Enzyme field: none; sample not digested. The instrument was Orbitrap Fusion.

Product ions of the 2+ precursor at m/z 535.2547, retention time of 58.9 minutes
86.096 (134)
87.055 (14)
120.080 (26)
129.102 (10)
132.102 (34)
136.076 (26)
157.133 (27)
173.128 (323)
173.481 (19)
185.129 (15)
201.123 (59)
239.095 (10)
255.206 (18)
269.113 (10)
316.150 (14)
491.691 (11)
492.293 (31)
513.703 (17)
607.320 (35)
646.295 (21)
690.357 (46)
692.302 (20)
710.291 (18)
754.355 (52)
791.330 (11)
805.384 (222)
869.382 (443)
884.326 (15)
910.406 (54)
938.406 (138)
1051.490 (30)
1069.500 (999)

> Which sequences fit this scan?
SIDM[Oxidation]DRGFL
How sure: 99%

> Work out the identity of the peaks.
132.102 y1, 492.293 y4, 607.320 y5, 754.355 y6, 869.382 y7, 201.123 b2, 316.150 b3, 791.330 b7, 938.406 b8, 690.357 y6-CH4SO, 805.384 y7-CH4SO, 173.128 a2, 910.406 a8, 1069.500 precursor, 86.096 immonium L/I, 120.080 immonium F

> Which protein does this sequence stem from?
Myelin expression factor 2 (MYEF2, Q9P2K5), residues 498 to 506.

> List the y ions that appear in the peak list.
y1, y4, y5, y6 and y7.

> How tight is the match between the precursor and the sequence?
Theory gives m/z 535.2528; the error is then +3.6 ppm.

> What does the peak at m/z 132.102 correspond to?
The ion at m/z 132.102 is y1, corresponding to the last residue (L), charge 1+.